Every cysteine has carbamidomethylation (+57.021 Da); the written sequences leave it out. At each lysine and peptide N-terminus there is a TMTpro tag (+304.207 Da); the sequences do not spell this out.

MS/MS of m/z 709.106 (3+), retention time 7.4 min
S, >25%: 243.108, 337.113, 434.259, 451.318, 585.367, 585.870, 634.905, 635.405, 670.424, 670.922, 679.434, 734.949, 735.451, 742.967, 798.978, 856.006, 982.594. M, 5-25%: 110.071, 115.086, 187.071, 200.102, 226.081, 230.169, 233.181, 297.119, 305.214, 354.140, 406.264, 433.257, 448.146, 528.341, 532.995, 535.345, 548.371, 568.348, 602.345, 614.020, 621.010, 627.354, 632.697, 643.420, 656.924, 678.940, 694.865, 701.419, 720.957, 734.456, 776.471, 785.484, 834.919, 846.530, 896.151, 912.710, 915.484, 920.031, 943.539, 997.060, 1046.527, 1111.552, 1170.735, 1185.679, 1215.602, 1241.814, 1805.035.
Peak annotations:
- 451.318: y1 +K
- 535.345: y4^2+ +EGK
- 846.530: y10^2+
- 434.259: b1 +E
- 602.345: b3 +PA
- 701.419: b4 +V
- 943.539: b6 +LE
- 406.264: a1
- 305.214: whole tag
Likeliest peptide: EPAVLELEGKK (probable)
Calculated mass: 2124.2976 Da | Intensity explained: 13% | Species: Homo sapiens | Measured neutral mass: 2124.296 Da | Order not fixed by the main ion series: P2-A3, L5-E6, E8-K10

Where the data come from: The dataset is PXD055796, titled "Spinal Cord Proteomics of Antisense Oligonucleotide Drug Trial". The material is from Homo sapiens. Sample details: run type: fraction series; material: spinal cord tissue; extract: high-pH reversed-phase peptide fraction; fraction: 87. The peptides come from proteins digested with trypsin. Acquired on Orbitrap Astral with HCD.